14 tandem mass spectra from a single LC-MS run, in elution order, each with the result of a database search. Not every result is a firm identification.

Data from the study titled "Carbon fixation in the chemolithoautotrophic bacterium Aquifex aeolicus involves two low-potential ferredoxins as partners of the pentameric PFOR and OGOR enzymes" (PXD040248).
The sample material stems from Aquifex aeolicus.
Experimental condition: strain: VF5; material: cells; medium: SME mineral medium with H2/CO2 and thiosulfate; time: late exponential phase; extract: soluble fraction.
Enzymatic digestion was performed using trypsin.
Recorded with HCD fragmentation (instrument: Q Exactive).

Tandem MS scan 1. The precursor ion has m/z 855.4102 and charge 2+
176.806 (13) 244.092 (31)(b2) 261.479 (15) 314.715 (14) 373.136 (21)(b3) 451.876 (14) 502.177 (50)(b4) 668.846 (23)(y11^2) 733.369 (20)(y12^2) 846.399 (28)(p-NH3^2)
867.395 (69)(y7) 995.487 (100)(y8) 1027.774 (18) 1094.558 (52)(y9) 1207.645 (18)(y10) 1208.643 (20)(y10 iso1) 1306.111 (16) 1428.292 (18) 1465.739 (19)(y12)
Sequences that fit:
1. NEEELVKNYEQASR isolated at M+1, probability 90%

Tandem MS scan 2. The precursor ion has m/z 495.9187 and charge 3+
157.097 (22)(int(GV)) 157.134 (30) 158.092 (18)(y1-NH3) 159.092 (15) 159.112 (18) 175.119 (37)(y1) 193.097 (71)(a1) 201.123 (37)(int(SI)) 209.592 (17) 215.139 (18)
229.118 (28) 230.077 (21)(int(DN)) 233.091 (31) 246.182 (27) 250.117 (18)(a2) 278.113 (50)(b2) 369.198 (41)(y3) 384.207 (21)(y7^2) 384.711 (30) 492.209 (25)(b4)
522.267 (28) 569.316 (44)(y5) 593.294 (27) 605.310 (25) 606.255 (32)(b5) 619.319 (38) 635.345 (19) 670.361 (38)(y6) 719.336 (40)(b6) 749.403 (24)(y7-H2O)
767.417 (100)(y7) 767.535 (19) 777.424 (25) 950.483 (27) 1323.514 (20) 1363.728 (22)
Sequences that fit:
1. [Carbamidomethyl]-YGVDNLPTSIGHR, probability 75%

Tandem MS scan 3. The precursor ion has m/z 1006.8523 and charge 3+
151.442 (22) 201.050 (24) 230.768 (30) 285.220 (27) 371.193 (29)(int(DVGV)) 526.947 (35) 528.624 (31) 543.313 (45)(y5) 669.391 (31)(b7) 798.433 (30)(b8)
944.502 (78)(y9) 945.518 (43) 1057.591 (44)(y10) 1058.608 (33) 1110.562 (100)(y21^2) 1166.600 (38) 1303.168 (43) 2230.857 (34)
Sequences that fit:
1. AKDVGVVEPANYNSSTQTVISGEKPAVEK isolated at M+1, probability 60%

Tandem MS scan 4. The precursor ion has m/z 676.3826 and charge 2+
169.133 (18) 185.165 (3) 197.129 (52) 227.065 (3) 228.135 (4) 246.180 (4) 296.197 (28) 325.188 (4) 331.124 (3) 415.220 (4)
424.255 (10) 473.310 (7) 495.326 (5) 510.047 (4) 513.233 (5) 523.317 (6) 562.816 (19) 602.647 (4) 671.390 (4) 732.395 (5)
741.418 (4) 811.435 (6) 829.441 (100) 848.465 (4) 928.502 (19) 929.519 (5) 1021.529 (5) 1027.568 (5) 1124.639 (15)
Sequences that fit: unassigned

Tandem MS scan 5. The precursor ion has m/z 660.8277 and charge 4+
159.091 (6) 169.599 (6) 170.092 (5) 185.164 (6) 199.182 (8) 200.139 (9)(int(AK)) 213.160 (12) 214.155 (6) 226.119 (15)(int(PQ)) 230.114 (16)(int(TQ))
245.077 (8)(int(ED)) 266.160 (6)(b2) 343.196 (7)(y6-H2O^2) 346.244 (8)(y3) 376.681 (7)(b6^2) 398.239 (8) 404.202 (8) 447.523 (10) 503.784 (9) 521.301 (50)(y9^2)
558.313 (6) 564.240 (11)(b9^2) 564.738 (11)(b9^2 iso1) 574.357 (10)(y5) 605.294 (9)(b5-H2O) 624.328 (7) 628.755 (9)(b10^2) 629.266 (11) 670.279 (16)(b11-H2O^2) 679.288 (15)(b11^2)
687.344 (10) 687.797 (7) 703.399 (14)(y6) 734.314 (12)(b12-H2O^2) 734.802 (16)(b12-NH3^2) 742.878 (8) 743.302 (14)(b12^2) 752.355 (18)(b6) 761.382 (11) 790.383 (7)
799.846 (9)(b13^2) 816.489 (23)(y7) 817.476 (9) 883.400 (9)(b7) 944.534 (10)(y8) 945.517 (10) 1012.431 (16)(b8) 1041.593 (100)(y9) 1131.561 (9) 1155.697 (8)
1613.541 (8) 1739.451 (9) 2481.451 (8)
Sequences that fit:
1. HKDLEEMEDETQLPQLEVEAKK isolated at M+1, probability 99%

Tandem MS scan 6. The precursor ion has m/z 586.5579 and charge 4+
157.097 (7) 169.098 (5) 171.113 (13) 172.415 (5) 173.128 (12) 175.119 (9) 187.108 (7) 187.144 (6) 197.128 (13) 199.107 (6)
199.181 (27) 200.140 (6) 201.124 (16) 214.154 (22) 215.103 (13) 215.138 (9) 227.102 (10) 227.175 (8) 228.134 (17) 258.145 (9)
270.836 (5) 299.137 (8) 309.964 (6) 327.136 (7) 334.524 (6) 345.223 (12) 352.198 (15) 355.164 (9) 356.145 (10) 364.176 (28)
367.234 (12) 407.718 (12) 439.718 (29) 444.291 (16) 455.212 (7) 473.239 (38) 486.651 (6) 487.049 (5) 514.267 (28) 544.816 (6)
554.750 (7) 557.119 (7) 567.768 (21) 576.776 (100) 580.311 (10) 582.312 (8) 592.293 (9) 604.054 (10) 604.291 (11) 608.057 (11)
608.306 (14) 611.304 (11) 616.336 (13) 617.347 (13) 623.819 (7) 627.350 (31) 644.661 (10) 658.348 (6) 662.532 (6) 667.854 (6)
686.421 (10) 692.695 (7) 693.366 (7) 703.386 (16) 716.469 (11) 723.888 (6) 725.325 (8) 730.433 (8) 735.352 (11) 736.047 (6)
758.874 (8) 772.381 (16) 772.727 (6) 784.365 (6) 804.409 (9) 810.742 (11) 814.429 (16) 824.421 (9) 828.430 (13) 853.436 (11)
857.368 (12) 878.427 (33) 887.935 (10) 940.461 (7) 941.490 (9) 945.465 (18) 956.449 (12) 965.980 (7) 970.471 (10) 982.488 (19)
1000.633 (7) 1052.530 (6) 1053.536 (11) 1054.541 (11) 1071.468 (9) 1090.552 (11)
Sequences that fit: no reliable match

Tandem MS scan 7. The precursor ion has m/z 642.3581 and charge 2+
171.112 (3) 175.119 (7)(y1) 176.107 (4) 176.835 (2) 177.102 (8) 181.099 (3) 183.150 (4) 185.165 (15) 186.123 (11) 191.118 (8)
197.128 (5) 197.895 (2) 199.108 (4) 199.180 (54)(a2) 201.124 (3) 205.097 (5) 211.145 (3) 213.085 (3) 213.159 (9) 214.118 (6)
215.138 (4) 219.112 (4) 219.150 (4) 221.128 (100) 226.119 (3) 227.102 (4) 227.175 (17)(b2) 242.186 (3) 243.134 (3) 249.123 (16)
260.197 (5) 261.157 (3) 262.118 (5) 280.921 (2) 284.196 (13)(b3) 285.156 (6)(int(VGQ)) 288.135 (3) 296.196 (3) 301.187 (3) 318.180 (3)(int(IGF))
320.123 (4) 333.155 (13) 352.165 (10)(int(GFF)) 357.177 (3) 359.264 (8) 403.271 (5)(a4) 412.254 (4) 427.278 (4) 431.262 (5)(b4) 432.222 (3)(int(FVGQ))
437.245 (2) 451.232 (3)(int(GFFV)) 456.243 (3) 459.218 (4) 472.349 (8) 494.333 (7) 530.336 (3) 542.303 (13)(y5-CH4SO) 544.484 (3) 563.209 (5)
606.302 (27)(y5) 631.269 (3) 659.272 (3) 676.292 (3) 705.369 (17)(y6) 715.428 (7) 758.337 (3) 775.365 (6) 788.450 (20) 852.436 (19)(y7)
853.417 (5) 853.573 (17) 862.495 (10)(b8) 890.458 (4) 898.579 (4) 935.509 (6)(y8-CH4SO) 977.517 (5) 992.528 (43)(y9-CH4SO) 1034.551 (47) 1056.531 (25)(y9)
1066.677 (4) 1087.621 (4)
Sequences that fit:
1. LIGFFVGQVM[Oxidation]R isolated at M+1, probability 90%

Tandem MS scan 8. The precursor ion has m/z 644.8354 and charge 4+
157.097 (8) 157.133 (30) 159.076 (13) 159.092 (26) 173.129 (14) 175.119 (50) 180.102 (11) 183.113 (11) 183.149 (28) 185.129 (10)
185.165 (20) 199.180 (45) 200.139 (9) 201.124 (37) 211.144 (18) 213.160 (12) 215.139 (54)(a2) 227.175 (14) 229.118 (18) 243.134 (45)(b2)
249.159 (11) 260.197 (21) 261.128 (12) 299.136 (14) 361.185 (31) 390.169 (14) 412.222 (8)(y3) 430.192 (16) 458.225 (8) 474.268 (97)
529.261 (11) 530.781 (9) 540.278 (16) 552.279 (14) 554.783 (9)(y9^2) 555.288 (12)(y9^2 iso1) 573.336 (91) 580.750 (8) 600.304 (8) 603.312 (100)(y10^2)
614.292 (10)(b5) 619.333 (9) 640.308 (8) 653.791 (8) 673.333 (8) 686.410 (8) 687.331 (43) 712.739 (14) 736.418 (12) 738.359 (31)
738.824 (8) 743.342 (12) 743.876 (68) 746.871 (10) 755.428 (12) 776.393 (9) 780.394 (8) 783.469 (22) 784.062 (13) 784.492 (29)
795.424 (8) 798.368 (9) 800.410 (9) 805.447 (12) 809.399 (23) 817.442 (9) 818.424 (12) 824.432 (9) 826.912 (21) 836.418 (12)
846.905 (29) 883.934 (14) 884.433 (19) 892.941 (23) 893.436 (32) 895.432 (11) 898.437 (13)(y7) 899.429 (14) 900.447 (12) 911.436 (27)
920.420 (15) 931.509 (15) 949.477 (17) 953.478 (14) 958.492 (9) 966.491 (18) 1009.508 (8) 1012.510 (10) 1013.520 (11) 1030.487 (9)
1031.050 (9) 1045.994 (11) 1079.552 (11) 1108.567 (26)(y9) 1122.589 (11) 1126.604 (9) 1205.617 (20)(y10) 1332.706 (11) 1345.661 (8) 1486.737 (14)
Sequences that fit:
1. LEEELLKAEEALPPLDEELHQK isolated at M+3, probability 35%

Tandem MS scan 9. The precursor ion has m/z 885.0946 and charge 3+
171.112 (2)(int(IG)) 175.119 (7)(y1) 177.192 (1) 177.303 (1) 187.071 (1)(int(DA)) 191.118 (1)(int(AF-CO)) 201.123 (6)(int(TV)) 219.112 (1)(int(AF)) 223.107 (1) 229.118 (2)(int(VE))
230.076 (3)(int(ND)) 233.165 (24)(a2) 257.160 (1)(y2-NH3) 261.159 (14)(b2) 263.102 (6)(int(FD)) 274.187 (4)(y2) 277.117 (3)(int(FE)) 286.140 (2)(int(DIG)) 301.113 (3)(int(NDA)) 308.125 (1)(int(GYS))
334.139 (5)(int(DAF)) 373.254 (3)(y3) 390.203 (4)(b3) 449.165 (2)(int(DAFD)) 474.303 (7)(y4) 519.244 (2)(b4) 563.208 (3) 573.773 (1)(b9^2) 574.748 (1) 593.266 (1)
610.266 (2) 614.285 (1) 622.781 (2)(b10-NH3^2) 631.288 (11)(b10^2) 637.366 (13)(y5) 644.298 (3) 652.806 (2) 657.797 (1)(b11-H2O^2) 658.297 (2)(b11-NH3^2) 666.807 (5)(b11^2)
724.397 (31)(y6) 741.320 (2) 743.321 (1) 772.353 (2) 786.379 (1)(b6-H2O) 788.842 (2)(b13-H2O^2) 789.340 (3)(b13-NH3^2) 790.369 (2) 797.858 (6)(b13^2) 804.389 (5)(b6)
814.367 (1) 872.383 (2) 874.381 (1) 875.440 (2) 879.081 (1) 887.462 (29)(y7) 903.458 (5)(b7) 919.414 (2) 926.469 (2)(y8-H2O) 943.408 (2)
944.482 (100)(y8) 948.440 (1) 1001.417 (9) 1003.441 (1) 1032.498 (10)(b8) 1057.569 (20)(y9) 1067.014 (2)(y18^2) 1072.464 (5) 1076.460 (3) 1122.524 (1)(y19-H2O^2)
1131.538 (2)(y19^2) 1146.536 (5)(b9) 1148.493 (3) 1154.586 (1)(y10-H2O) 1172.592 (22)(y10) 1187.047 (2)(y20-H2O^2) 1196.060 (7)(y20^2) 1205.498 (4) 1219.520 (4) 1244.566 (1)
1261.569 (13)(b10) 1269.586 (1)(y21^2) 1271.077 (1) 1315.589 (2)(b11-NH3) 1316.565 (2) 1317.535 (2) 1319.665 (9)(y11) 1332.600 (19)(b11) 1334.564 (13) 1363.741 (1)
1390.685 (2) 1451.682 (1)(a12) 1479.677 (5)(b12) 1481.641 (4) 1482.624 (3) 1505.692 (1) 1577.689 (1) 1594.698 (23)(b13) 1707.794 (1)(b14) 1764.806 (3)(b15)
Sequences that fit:
1. LFEEERVENDAFDIGYSYTVVR isolated at M+2, probability 99%

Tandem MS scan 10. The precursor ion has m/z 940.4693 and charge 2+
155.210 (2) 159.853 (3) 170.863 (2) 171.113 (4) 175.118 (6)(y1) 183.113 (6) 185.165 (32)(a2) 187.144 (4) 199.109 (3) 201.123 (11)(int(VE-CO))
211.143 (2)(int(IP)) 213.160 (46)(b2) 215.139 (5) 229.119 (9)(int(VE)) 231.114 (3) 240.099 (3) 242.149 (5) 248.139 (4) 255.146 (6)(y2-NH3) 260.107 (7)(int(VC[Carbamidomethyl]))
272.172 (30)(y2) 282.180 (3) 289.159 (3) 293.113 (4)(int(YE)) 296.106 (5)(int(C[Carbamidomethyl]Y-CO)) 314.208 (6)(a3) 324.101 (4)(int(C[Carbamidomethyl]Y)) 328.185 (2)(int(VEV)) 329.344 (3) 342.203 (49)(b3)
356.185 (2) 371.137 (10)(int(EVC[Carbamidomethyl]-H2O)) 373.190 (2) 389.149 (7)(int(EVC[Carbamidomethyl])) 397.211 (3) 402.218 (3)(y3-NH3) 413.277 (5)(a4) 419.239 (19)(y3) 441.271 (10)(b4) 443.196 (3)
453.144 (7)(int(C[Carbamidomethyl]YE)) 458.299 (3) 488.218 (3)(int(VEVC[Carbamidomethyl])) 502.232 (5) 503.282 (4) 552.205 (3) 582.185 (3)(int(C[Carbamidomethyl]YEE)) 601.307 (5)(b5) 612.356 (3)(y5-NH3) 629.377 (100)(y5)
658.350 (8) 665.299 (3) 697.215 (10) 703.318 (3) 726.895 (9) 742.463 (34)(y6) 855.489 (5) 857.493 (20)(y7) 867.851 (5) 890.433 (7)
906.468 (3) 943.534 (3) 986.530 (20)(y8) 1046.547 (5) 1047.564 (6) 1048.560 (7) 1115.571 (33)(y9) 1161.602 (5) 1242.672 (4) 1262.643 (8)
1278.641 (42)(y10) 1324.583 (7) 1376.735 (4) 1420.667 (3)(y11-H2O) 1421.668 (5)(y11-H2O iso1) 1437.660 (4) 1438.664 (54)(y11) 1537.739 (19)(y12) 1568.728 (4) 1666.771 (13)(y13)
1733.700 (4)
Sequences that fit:
1. LVEVC[Carbamidomethyl]YEEDIPIFPR isolated at M+1, probability 99%

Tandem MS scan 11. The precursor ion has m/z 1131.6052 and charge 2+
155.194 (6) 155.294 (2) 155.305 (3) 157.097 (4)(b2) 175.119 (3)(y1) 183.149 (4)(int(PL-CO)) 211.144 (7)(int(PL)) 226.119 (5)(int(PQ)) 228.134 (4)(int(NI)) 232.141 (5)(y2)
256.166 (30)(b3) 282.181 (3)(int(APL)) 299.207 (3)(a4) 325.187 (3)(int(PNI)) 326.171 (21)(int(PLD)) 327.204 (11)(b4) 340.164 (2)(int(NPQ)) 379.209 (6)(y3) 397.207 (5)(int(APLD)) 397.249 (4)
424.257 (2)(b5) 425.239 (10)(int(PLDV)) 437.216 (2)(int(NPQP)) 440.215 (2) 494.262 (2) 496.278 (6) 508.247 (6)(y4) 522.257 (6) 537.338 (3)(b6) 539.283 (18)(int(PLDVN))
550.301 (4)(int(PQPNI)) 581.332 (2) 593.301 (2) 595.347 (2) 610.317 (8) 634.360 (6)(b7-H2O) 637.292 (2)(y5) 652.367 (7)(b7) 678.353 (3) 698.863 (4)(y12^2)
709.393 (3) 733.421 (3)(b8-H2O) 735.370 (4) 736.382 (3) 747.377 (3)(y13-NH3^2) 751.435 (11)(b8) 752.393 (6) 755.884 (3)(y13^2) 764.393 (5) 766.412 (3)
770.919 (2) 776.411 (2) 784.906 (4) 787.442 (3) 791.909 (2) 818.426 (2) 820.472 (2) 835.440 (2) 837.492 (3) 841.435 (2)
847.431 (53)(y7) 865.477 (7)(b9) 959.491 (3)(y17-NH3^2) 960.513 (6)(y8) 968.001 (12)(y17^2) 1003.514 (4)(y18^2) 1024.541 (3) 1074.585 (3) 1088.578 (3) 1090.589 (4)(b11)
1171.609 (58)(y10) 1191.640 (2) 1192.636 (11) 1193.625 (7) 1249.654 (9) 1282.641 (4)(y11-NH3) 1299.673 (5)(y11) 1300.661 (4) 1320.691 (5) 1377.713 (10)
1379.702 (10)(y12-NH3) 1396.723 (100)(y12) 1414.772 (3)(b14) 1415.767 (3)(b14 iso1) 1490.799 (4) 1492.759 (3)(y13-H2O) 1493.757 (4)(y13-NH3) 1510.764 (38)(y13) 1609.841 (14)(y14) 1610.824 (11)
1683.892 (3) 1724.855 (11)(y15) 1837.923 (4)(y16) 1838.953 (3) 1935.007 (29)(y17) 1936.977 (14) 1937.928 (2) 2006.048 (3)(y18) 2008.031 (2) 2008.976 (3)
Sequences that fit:
1. GVVAPLDVNPQPNIPLEEFGR isolated at M+1, probability 99%

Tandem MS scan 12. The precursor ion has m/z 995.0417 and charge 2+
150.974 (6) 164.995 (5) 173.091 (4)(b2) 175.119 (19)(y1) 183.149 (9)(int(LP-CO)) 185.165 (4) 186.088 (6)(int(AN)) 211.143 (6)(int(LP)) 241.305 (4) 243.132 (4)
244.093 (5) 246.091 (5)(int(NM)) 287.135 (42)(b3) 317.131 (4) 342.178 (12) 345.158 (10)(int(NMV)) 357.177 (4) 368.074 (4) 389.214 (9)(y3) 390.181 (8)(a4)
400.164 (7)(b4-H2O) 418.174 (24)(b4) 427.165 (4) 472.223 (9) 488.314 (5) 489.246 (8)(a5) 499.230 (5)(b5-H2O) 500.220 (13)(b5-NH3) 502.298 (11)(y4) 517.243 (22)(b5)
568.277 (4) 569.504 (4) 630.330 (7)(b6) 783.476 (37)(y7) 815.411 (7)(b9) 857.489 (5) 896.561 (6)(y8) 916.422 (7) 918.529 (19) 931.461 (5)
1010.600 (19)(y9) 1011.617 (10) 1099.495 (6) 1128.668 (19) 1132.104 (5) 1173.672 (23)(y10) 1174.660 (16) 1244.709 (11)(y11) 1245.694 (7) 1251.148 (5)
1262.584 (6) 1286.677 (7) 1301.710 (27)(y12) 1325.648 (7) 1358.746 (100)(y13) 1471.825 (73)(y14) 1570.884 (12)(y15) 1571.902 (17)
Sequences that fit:
1. TANMVIGGAYNLPAIIVDR isolated at M+1, probability 99%

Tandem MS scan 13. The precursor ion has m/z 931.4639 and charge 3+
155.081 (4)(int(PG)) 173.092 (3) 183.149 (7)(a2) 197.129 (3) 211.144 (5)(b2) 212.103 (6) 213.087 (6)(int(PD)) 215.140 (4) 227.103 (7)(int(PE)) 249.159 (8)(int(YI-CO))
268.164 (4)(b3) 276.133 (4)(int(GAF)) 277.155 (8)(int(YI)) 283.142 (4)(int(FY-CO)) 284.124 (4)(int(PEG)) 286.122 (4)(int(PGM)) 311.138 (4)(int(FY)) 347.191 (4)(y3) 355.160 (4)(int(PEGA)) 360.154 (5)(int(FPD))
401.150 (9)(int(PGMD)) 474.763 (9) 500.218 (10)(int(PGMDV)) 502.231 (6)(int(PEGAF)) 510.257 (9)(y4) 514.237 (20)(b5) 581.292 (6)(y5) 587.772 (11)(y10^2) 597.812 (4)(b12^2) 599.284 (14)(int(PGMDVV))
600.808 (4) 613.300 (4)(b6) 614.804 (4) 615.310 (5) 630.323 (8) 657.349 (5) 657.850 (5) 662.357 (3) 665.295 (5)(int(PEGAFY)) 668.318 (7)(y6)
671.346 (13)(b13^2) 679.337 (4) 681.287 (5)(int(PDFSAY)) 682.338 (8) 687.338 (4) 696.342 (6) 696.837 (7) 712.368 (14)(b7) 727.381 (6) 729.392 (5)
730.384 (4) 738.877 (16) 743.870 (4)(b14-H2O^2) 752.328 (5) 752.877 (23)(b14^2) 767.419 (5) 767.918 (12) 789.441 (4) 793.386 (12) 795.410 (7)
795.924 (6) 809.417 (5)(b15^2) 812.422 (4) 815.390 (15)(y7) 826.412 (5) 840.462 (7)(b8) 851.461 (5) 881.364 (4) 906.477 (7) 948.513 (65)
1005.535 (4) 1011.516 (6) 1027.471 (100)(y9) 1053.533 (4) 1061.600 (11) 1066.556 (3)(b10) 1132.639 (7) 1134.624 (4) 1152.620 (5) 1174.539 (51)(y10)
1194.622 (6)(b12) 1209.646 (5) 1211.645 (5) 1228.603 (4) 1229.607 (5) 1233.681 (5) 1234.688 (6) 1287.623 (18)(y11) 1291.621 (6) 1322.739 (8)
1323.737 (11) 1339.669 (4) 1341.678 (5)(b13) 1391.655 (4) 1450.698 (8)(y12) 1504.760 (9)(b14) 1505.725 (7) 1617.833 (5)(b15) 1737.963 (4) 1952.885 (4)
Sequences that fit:
1. IPGMDVVKPEGAFYIFPDFSAYAEK isolated at M+1, probability 99%

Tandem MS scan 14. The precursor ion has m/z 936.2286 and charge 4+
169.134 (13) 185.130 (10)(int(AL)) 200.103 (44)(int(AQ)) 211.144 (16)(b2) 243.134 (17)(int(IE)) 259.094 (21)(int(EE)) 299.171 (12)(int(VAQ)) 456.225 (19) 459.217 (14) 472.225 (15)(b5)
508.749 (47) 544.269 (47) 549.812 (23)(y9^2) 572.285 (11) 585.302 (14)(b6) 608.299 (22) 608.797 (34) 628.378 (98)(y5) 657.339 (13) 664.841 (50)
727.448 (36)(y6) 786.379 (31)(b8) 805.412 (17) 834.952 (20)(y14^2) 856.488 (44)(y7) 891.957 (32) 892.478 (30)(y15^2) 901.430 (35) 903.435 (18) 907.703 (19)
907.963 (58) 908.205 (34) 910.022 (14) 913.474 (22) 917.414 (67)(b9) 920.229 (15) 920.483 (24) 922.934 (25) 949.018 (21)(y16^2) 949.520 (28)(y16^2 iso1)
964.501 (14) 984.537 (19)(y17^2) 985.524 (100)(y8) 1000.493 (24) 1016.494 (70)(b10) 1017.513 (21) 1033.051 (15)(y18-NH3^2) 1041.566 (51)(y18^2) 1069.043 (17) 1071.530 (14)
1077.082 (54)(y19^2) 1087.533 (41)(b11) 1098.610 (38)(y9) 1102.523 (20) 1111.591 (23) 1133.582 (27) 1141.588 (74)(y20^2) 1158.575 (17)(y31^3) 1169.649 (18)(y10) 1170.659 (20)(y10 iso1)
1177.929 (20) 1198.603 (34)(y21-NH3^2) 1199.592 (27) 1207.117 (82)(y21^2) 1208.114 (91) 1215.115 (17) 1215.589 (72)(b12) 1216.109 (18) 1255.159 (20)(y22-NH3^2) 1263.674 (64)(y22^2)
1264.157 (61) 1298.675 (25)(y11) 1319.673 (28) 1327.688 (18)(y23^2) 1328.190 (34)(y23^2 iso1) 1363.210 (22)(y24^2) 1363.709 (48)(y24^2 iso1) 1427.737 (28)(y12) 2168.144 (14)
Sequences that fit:
1. PIGGM[Oxidation]ISNMVAQLMEANALDKIEEALEEVPRVEK isolated at M+1, probability 35%
2. IPGGM[Oxidation]ISNMVAQLMEANALDKIEEALEEVPRVEK isolated at M+1, probability 35%
The order of two neighbouring residues is in doubt.